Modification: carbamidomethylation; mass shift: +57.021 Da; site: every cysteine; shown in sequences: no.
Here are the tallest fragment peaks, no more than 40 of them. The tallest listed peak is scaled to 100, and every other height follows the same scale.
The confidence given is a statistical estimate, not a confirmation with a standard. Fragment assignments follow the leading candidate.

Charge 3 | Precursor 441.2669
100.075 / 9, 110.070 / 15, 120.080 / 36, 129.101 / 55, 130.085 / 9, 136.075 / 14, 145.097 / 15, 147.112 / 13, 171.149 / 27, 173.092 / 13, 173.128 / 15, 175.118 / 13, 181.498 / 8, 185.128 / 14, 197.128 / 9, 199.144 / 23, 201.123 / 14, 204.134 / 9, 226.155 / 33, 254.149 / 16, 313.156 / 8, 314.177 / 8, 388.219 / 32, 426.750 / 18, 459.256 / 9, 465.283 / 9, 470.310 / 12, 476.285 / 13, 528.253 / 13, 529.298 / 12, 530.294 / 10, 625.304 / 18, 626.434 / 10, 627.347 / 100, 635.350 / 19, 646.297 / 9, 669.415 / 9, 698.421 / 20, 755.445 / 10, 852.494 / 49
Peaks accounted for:
147.112  y1
204.134  y2
388.219  y4
459.256  y5
530.294  y6
627.347  y7
314.177  y7 2+
755.445  y8
852.494  y9
426.750  y9 2+
476.285  y10 2+
173.092  b2
129.101  y1-H2O
130.085  y1-NH3
254.149  b3-H2O
145.097  a2
171.149  internal VV-CO
173.128  internal TV-CO
197.128  internal VP
199.144  internal VV
201.123  internal TV
226.155  internal PK
465.283  internal PKPAA
Possible identities:
- ATVVVPKPAAPSGK - very high
PTMs: none
From protein: Microneme protein, putative (TGME49_208730, S8GKM2)
Protein's organism: Toxoplasma gondii
Order not shown by the fragments: A1-T2, P11-S12

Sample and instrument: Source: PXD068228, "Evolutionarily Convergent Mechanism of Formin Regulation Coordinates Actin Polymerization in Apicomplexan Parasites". The sample material stems from Toxoplasma gondii ME49. Sample details: strain: ME49; extract: in-gel tryptic digest. The enzyme used for digestion was trypsin. Spectrometer: Orbitrap Eclipse.